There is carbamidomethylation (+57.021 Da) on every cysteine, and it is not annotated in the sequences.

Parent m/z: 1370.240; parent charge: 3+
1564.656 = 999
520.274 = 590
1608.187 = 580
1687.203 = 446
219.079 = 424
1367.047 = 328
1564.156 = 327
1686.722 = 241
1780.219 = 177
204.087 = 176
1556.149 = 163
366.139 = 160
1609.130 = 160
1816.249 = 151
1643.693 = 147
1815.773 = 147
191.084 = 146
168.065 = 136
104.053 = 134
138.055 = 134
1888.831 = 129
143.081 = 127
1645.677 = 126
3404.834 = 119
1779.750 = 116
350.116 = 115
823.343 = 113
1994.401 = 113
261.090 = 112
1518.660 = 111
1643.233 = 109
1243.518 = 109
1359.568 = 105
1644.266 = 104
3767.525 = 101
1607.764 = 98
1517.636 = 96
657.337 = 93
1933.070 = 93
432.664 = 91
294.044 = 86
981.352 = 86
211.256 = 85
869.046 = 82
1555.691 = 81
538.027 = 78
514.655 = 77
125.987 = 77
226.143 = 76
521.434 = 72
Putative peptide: SMMEAGESASPANILEDDNEEEIESADQ[Deamidated]EEEAHPEFK
Confidence in the match: weak
Close rivals: SMMEAGESASPANILEDDN[Deamidated]EEEIESADQEEEAHPEFK [very weak]
Too few site-determining ions to place the modification firmly.
Species: Homo sapiens
Observed mass: 4107.698 Da
Annotation for the leading candidate: imm. M at 104.053, a(2) at 191.084, b(2) at 219.079, ME internal at 261.090, b(3) at 350.116, y(4) at 520.274, y(5) at 657.337, b(10) at 981.352, y(11) at 1359.568, y(23)(2+) at 1367.047, y(13) at 1517.636, y(27)-18(2+) at 1555.691, y(27)-17(2+) at 1556.149, y(27)(2+) at 1564.656, y(28)(2+) at 1608.187, y(29)(2+) at 1643.693, y(30)(2+) at 1687.203, y(32)(2+) at 1780.219, y(33)(2+) at 1815.773, y(16) at 1888.831

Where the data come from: Origin (species): Homo sapiens. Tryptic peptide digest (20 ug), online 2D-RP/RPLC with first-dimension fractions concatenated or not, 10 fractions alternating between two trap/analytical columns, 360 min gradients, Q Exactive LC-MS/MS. Sample conditions: fraction: 06. Peptides were produced with trypsin as the protease. Peptides were fragmented with HCD.